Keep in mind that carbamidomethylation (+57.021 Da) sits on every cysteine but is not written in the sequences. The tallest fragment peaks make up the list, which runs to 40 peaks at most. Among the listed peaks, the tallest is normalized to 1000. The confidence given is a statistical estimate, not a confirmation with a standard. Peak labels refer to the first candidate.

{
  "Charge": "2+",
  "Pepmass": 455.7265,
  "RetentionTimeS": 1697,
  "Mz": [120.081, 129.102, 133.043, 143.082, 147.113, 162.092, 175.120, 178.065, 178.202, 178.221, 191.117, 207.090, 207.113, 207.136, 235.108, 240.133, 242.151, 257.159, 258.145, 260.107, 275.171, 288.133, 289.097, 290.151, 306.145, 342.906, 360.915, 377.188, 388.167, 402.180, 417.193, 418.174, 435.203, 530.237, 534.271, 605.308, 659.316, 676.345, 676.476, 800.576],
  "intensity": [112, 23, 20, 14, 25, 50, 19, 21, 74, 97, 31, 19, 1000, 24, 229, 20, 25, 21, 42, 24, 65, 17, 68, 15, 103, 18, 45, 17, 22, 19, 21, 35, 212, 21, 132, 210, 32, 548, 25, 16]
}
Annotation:
y1 +K 147.113
y2 +Q 275.171
y3 +C 435.203
y4 +V 534.271
y5 +A 605.308
y6 +A 676.345
b2 +SF 235.108
b3 +A 306.145
y1-H2O 129.102
y2-H2O 257.159
y2-NH3 258.145
y3-H2O 417.193
y3-NH3 418.174
y6-NH3 659.316
b3-H2O 288.133
a2 207.113
int. AA 143.082
int. AAV 242.151
int. VC 260.107
int. CQ 289.097
int. FAA 290.151
int. VCQ 388.167
int. AAVC 402.180
F immonium 120.081
C(cam) immonium 133.043
Peptide: SFAAVCQK
Chance of being right: 0.99
Mods: only the fixed ones
Molecular formula: C39H63N11O12S
Theoretical neutral mass: 909.4378 Da
Backbone bonds with an ion: 6 of 7

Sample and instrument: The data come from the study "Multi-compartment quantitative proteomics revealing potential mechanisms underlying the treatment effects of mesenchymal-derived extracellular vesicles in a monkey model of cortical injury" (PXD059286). Derived from Macaca mulatta. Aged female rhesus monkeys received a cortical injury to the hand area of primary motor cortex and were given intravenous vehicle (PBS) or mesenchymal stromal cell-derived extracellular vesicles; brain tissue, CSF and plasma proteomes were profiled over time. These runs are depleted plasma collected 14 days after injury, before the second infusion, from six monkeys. Sample details: material: depleted plasma; health: cortical injury of primary motor cortex; time: 14 days after injury (before second infusion). Protein cleavage by trypsin. Mass spectrometer Orbitrap Fusion Lumos, fragmentation HCD.